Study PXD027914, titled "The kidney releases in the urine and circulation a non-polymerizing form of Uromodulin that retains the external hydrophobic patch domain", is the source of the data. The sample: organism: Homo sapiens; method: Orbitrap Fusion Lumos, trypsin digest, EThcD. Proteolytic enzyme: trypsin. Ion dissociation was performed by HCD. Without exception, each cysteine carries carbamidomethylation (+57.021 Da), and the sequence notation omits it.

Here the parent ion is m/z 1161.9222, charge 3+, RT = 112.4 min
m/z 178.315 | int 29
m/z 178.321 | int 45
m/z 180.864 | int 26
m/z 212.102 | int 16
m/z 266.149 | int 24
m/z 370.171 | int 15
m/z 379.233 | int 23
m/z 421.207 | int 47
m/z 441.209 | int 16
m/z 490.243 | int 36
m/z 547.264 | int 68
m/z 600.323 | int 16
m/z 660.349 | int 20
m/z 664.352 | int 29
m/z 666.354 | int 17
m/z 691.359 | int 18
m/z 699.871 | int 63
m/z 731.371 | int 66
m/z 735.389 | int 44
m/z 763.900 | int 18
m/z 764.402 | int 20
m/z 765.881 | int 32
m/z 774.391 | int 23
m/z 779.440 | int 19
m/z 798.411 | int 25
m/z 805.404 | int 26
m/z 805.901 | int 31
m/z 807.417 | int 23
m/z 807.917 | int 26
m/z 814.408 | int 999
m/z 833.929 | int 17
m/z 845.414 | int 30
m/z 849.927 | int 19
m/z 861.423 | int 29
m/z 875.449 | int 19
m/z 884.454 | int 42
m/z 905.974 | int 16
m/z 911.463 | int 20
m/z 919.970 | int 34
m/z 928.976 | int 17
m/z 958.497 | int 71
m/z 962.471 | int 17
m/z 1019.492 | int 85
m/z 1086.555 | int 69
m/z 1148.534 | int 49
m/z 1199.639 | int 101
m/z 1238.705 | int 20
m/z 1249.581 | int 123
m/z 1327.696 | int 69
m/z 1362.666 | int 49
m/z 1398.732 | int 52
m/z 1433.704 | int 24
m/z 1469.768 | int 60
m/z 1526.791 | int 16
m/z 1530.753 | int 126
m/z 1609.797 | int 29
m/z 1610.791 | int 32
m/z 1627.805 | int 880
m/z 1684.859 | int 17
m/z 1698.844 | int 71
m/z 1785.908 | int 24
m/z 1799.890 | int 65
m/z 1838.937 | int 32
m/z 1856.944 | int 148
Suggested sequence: KEYPNVNIQIQAAGSATAPPALTEGTSNLGPMSR (0.99)
Calculated monoisotopic mass: 3482.7464 Da
Share of listed intensity explained: 95%
Bonds covered: 26 of 33
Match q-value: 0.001
Measured neutral mass: 3482.745 Da
Order not fixed by the main ion series: K1-Y3, P4-V6, P31-R34
Assignments: y4 at 490.243, y5 at 547.264, y6 at 660.349, y7 at 774.391, y8 at 861.423, y9 at 962.471, y10 at 1019.492, y11 at 1148.534, y12 at 1249.581, y13 at 1362.666, y14 at 1433.704, y15 at 1530.753, y15²⁺ at 765.881, y16 at 1627.805, y16²⁺ at 814.408, y17 at 1698.844, y17²⁺ at 849.927, y18 at 1799.890, b3 at 421.207, b6 at 731.371, b7 at 845.414, b8 at 958.497, b9 at 1086.555, b10 at 1199.639, b10²⁺ at 600.323, b11 at 1327.696, b11²⁺ at 664.352, b12 at 1398.732, b12²⁺ at 699.871, b13 at 1469.768, b13²⁺ at 735.389, b14 at 1526.791, b14²⁺ at 763.900, b15²⁺ at 807.417, b16 at 1684.859, b17 at 1785.908, b18 at 1856.944, b18²⁺ at 928.976, y16-H2O at 1609.797, y16-NH3 at 1610.791, y16-H2O²⁺ at 805.404, y16-NH3²⁺ at 805.901, b12-NH3²⁺ at 691.359, b15-H2O²⁺ at 798.411, b16-H2O²⁺ at 833.929, b17-H2O²⁺ at 884.454, b18-H2O at 1838.937, b18-H2O²⁺ at 919.970, internal PN at 212.102, internal APP at 266.149, internal PPAL at 379.233, internal PNVNIQ at 666.354, b14²⁺ isotope at 764.402, b15²⁺ isotope at 807.917